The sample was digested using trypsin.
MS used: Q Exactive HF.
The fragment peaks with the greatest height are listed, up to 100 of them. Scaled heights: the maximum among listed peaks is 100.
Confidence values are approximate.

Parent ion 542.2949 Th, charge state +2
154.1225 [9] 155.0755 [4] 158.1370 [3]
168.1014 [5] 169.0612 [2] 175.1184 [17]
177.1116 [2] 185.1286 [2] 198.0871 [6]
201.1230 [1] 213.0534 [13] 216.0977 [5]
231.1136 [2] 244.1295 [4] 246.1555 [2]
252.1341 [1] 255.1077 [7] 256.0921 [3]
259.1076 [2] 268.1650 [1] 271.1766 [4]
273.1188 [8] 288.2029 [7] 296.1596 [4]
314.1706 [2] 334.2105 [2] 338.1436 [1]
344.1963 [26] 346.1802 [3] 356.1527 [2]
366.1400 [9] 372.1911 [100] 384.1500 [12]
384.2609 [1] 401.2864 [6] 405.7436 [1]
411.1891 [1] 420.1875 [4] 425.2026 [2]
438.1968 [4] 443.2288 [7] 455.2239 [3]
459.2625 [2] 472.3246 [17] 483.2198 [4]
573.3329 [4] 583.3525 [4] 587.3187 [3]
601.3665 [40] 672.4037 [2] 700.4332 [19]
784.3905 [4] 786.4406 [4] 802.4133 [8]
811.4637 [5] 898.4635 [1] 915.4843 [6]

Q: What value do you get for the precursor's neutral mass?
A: It is 1082.575 Da, since (m/z − 1.00728) × 2 gives that value.

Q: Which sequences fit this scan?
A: {"[-17.0265]-QGSQVEALIR": "99%"}

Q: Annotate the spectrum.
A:
mz,ion
175.12,y1
288.20,y2
401.29,y3
472.32,y4
601.37,y5
700.43,y6
169.06,b2
256.09,b3
384.15,b4
483.22,b5
271.18,y2-NH3
384.26,y3-NH3
583.35,y5-H2O
811.46,y7-NH3
405.74,y7-H2O++
366.14,b4-H2O
455.22,a5
255.11,int(GSQ-H2O)
273.12,int(GSQ)
296.16,int(EAL-H2O)
314.17,int(EAL)